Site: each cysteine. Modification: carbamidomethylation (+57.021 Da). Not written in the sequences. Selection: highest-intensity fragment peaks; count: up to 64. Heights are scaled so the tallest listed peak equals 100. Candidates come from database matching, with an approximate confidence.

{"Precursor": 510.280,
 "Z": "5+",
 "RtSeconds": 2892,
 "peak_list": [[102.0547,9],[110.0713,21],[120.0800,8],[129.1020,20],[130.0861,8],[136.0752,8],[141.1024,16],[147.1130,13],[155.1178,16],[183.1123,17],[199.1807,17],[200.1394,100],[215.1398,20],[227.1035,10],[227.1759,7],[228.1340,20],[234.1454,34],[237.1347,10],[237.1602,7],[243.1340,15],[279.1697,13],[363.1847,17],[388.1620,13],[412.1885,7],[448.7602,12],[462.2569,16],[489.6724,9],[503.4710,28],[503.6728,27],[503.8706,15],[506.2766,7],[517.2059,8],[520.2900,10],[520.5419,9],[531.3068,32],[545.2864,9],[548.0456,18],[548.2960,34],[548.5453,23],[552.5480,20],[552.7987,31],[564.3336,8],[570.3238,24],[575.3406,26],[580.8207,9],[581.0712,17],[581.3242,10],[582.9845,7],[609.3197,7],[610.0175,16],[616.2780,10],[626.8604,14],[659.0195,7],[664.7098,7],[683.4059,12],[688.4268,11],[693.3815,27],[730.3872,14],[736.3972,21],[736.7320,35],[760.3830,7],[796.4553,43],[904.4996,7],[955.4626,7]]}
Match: NLLESYHVPELIKDAHLLVESK
Probability correct: 99%
Modified residues: none; Formula: C116H187N29O35; Theoretical neutral mass: 2546.3744 Da; Backbone bonds with an ion: 17 of 21; Protein match: Leucine-rich PPR motif-containing protein, mitochondrial (LRPPRC, P42704); Residues: 628-649; Protein's organism: Homo sapiens; Precursor neutral mass: 2546.364 Da
Peak annotations: 147.1130 is y1, 234.1454 is y2, 363.1847 is y3, 462.2569 is y4, 575.3406 is y5, 688.4268 is y6, 448.7602 is y8++, 506.2766 is y9++, 570.3238 is y10++, 626.8604 is y11++, 683.4059 is y12++, 796.4553 is y14++, 531.3068 is y14+++, 564.3336 is y15+++, 610.0175 is y16+++, 693.3815 is y18+++, 736.3972 is y19+++, 228.1340 is b2, 129.1020 is y1-H2O, 130.0861 is y1-NH3, 279.1697 is y5-H2O++, 200.1394 is a2, 199.1807 is int LL-CO, 215.1398 is int LE-CO, 227.1035 is int PE, 227.1759 is int LL, 237.1347 is int HV, 243.1340 is int LE, 388.1620 is int SYH, 517.2059 is int ESYH, 102.0547 is immonium E, 110.0713 is immonium H, 136.0752 is immonium Y, 736.7320 is y19+++ iso1

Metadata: This sample is of Homo sapiens origin. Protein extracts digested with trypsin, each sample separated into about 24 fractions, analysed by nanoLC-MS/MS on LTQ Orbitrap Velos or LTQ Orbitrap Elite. Digestion enzyme: trypsin. Fragmentation type: HCD.